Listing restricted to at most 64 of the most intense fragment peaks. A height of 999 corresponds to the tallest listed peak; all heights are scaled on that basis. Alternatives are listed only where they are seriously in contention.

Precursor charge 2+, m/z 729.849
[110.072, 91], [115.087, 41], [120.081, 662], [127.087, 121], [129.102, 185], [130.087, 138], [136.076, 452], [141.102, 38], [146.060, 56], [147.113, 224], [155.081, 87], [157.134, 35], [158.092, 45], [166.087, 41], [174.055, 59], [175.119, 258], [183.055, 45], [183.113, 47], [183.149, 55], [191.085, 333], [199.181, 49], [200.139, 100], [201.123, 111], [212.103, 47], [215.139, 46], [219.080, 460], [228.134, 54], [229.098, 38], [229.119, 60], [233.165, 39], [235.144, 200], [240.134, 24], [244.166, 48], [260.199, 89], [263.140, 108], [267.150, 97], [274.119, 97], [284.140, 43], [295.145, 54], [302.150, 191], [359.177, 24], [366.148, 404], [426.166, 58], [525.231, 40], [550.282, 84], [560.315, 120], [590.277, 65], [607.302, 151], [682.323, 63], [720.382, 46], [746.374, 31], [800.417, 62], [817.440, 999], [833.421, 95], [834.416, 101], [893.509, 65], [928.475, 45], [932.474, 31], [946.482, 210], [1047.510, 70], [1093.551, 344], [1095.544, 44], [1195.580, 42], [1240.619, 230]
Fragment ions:
- immonium F, 120.08
- b2-CH4SO, 155.08
- y1-NH3, 158.09
- y1, 175.12
- a2, 191.09
- b2, 219.08
- internal FF-CO, 267.15
- internal FF, 295.15
- b3-CH4SO, 302.15
- b3, 366.15
- y4, 550.28
- y5-NH3, 590.28
- y5, 607.30
- y6, 720.38
- y7-NH3, 800.42
- y7, 817.44
- y8-H2O, 928.48
- y8, 946.48
- y9, 1093.55
- y10, 1240.62
Match: M[Oxidation]AFFEPLGPMFR
ID confidence: 99%
Elemental formula: C69H99N15O16S2
Intensity explained: 58%
Bond coverage: 8 of 11
Neutral mass: 1457.683 Da
Peptide ends: one end was not made by the enzyme
Residues the ladder does not order: M1-A2, P9-F11

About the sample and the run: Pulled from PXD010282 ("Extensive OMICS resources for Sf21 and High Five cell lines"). Species listed for the study: Spodoptera frugiperda and Trichoplusia ni. Experimental condition: strain: Sf21; material: cells; extract: tryptic peptides, high pH reversed-phase prefractionated; method: MaxQuant Andromeda peak list, HCD FTMS. Digest: trypsin. Processing: isotope clusters collapsed and converted to charge 1; other peaks left as measured.